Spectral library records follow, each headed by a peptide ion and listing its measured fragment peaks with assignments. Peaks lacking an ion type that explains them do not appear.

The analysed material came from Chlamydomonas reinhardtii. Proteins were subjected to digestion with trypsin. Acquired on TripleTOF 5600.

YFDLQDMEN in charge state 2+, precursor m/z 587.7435
104.05 33 immonium M
133.06 33 y_1
244.09 100 y_2-18
262.10 33 y_2
283.14 33 a_2
376.12 67 y_3-17
426.16 100 b_3
508.17 33 y_4
539.25 33 b_4
782.34 33 b_6
How sure: 0.99

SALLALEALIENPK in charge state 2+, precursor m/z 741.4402
227.14 29 y_2-17
254.15 13 b_3-18
341.18 19 y_3-17
358.21 71 y_3
367.23 11 b_4-18
385.25 22 b_4
427.25 27 int(LALE)
438.28 18 b_5-18
456.29 68 b_5
469.24 14 y_4-18
487.25 32 y_4
569.37 12 b_6
600.34 38 y_5
713.44 23 y_6
751.45 13 b_8-18
769.45 14 b_8
784.47 50 y_7
882.55 14 b_9
895.51 13 y_8-18
1026.61 100 y_9
1097.65 79 y_10
How sure: 0.99